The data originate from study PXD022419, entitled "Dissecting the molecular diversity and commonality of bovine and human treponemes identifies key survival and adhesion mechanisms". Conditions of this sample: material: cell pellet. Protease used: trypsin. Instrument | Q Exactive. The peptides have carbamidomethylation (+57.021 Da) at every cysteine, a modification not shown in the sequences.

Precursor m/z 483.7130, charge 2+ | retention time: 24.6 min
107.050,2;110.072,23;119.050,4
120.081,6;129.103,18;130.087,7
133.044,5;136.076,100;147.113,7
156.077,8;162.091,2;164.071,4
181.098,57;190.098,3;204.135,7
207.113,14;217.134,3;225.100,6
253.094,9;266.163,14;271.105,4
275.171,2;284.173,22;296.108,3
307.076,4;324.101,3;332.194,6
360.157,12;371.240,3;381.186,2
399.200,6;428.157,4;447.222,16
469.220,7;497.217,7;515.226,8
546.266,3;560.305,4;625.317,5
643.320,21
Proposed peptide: YCPFDHK - 99%
Modifications: only the fixed ones
Elemental formula: C44H59N11O12S
Mass error: +5.1 ppm
Precursor neutral mass: 965.411 Da
Order not fixed by the main ion series: Y1-C2
Annotated peaks: 110.072 is immonium H; 120.081 is immonium F; 129.103 is y1-H2O+; 130.087 is y1-NH3+; 133.044 is immonium C(cam); 136.076 is immonium Y; 147.113 is y1+; 225.100 is DH-CO internal; 253.094 is DH internal; 266.163 is y2-H2O+; 284.173 is y2+; 296.108 is a2+; 324.101 is b2+; 360.157 is PFD internal; 381.186 is y3-H2O+; 399.200 is y3+; 497.217 is PFDH internal; 546.266 is y4+; 625.317 is y5-H2O+; 643.320 is y5+
Probable co-eluting peptide: VDKDNTTIIDGAGK/3 at m/z 482.92, with 204.135 is y2+; 275.171 is y3+; 332.194 is y4+; 447.222 is y5+; 560.305 is y6+